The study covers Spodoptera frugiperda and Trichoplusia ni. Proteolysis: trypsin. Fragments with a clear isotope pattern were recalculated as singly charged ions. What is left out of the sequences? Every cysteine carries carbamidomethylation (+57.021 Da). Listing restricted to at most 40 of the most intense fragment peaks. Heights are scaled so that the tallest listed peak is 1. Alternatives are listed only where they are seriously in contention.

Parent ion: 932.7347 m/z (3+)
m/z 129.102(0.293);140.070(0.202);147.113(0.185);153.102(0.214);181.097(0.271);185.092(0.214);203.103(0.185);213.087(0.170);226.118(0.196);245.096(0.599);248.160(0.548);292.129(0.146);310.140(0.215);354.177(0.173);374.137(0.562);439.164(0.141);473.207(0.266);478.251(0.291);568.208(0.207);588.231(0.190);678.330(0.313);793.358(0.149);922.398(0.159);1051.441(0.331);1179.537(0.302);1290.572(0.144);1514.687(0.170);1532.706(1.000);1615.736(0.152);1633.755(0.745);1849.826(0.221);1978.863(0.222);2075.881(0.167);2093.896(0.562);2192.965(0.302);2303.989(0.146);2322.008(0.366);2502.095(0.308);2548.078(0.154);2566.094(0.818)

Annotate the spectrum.
147.11 -> y1 +K; 248.16 -> y2 +T; 478.25 -> y4 +TE; 678.33 -> y6 +AE; 793.36 -> y7 +D; 922.40 -> y8 +E; 1051.44 -> y9 +E; 1179.54 -> y10 +K; 1532.71 -> y13 +PQQ; 1633.76 -> y14 +T; 1849.83 -> y16 +TD; 1978.86 -> y17 +E; 2093.90 -> y18 +D; 2192.97 -> y19 +V; 2322.01 -> y20 +E; 2566.09 -> y22 +PM(+15.99); 129.10 -> y1-H2O; 1290.57 -> y11-NH3; 1514.69 -> y13-H2O; 1615.74 -> y14-H2O; 2075.88 -> y18-H2O; 2303.99 -> y20-H2O; 2502.10 -> y22-CH4SO; 2548.08 -> y22-H2O; 213.09 -> b2-H2O; 310.14 -> b3-H2O; 203.10 -> a2; 226.12 -> PQ internal; 245.10 -> PM(+15.99) internal; 354.18 -> PQQ internal; 374.14 -> PM(+15.99)E internal; 473.21 -> PM(+15.99)EV internal; 588.23 -> PM(+15.99)EVD internal

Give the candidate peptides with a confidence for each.
1. ETPM(+15.99)EVDETDTPQQKEEDAETETK (confidence 99%)

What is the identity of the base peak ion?
Peak at m/z 1532.706, assigned y13: the last 13 residues (PQQKEEDAETETK), charge 1+.